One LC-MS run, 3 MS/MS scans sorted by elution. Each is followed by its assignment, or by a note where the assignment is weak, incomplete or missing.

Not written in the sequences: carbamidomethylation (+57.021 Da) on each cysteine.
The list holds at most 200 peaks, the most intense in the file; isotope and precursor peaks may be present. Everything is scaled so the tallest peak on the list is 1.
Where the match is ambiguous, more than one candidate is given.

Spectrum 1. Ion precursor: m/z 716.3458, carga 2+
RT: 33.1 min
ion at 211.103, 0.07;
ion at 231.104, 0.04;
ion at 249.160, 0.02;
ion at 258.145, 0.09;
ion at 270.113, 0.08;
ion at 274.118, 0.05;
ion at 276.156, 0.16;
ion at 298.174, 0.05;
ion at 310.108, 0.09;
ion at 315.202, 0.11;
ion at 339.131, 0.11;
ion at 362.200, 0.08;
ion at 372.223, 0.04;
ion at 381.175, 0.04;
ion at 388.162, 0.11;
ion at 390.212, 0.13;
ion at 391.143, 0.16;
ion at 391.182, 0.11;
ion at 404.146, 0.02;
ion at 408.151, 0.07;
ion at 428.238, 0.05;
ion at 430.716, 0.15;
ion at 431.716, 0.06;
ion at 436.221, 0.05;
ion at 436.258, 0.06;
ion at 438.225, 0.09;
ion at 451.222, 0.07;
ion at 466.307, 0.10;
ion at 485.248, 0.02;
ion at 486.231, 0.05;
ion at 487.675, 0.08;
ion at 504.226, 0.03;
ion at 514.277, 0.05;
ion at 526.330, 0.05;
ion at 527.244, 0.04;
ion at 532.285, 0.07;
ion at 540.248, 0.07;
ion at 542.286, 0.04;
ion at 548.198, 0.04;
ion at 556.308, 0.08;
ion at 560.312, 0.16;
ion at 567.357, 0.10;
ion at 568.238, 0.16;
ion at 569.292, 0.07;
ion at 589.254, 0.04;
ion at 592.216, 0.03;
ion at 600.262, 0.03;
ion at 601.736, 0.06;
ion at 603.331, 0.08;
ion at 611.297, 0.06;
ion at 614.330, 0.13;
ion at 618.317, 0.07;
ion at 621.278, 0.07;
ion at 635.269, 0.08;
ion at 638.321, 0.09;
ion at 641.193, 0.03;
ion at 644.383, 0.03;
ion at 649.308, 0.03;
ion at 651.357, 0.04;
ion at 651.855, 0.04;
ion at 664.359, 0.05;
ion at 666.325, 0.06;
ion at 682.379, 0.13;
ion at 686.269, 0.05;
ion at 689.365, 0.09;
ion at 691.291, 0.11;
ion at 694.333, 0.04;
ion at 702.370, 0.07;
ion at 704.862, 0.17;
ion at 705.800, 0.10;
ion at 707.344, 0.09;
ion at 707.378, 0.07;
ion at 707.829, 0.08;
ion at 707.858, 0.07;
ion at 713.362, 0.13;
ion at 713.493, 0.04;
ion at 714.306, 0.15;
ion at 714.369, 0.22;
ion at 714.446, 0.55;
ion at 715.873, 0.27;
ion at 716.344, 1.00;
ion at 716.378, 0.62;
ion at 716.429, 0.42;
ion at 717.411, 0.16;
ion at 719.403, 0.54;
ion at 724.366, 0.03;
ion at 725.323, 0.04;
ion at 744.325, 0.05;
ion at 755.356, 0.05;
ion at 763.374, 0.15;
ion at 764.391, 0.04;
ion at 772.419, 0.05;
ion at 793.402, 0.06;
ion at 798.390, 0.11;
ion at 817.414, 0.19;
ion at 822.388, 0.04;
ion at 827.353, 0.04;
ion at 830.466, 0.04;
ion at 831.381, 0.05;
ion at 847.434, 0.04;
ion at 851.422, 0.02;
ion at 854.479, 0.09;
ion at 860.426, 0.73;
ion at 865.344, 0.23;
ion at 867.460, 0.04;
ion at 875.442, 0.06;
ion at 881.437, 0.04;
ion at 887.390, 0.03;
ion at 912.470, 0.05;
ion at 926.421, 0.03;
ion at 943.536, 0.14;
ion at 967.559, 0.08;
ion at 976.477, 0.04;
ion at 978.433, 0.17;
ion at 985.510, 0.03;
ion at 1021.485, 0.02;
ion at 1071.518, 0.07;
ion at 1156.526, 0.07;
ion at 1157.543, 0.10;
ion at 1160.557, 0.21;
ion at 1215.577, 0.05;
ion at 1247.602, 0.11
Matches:
1. (+26)-EGLKLDETEDEK, probability 0.75
Observed mass: 1430.677 Da
Identified fragments: 258.15 -> y2-H2O | 276.16 -> y2 | 298.17 -> a3 | 391.18 -> y3 | 436.26 -> b4-H2O | 567.36 -> b5 | 621.28 -> y5 | 664.36 -> b6-H2O | 682.38 -> b6 | 707.34 -> p-H2O++ | 707.83 -> p-NH3++ | 716.34 -> p++ | 793.40 -> b7-H2O | 865.34 -> y7 | 912.47 -> b8 | 978.43 -> y8 | 1156.53 -> b10

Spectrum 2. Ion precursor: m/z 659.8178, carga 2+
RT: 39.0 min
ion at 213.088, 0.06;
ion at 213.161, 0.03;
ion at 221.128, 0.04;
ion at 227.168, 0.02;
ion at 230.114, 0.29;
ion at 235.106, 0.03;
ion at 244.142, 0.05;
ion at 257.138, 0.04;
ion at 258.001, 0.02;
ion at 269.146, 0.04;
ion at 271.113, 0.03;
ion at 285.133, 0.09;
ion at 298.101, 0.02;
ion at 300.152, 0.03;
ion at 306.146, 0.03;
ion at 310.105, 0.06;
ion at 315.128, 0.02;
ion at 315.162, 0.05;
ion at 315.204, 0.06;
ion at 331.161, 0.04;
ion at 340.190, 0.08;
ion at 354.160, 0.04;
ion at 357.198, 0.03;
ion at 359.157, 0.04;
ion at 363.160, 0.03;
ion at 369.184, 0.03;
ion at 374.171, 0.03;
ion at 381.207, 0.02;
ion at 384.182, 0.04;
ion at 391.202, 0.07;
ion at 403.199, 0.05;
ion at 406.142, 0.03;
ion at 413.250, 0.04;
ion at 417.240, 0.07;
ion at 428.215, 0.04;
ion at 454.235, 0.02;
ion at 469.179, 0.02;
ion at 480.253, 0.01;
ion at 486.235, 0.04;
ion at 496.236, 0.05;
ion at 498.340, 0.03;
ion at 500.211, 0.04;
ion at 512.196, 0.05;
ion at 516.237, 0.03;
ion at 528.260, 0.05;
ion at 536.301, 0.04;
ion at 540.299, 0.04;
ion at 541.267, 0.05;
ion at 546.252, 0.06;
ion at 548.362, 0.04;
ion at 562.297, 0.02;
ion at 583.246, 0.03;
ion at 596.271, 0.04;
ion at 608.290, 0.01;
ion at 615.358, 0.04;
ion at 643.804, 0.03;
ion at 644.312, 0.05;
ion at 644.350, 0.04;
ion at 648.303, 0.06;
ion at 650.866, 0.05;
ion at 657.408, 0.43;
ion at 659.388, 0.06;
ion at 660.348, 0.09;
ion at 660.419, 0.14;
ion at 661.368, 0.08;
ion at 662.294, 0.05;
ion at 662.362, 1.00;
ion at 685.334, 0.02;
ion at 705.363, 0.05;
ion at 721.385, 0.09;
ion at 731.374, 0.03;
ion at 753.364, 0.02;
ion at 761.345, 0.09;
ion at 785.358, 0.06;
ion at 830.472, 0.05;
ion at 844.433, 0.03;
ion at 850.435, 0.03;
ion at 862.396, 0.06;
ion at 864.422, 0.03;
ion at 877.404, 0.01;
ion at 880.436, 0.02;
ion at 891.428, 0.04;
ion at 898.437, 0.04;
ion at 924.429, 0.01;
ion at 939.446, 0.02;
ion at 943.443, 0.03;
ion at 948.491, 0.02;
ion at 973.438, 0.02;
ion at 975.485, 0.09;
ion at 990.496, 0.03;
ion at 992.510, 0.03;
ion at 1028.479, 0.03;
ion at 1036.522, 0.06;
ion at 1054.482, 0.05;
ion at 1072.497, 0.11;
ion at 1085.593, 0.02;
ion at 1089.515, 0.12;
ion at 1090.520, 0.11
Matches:
1. KDDPASFTLNPN, probability 0.99
Mods: none
Observed mass: 1317.621 Da
Identified fragments: 213.09 -> y2-NH3 | 230.11 -> y2 | 331.16 -> a3 | 359.16 -> b3 | 541.27 -> y5-NH3 | 596.27 -> b6-H2O | 705.36 -> y6 | 761.35 -> b7 | 862.40 -> b8 | 943.44 -> y9-NH3 | 975.49 -> b9 | 1072.50 -> b10-NH3 | 1089.52 -> b10 | 1090.52 -> b10 isotope

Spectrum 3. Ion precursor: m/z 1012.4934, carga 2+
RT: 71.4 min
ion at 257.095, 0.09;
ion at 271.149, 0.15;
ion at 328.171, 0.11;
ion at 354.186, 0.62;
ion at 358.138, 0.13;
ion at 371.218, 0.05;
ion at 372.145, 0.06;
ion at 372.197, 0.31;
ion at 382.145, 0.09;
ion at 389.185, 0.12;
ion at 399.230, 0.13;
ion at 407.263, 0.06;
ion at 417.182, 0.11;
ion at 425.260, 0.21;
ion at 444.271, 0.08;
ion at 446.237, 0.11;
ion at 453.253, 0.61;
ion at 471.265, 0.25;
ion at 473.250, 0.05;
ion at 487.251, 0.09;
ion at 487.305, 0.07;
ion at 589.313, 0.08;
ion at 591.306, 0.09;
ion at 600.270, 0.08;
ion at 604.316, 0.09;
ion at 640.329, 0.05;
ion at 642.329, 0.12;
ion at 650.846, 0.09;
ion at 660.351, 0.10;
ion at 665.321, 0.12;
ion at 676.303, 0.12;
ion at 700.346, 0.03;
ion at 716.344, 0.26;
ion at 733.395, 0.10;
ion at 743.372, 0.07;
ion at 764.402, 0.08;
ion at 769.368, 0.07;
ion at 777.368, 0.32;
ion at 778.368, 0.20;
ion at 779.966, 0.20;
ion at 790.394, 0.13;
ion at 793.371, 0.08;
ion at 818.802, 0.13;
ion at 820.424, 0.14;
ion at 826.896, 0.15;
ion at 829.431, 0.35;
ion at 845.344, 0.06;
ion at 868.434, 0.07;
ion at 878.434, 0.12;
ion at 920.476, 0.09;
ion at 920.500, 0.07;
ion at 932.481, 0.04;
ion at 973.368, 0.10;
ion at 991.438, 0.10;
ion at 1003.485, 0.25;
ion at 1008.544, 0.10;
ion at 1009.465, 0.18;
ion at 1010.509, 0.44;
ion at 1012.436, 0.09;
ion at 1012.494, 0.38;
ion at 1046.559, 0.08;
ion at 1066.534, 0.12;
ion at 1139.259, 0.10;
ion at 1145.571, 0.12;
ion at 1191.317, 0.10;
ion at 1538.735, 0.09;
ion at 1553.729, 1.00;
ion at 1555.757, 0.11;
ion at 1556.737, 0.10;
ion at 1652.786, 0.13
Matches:
1. (+26)-LMTVPSDSTSGSAGNWLFK, probability 0.40
Observed mass: 2022.972 Da
Identified fragments: 271.15 -> b2 | 354.19 -> b3-H2O | 372.20 -> b3 | 407.26 -> y3 | 453.25 -> b4-H2O | 471.27 -> b4 | 764.40 -> y6 | 777.37 -> y15++ | 826.90 -> y16++ | 868.43 -> y17-H2O++ | 1003.49 -> p-H2O++ | 1012.49 -> p++ | 1066.53 -> y10 | 1553.73 -> y15 | 1652.79 -> y16

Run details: The origin of the sample is Arabidopsis thaliana. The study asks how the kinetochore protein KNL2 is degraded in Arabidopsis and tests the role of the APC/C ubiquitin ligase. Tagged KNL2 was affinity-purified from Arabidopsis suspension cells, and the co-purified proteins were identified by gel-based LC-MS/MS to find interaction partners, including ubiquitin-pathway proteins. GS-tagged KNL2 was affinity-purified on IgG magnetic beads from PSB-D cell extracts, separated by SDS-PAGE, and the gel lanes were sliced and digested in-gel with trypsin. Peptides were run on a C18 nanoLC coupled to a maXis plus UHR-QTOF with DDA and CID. Conditions of this sample: extract: IgG bead affinity purification, in-gel tryptic digest. Digestion enzyme: trypsin. MS used: maXis.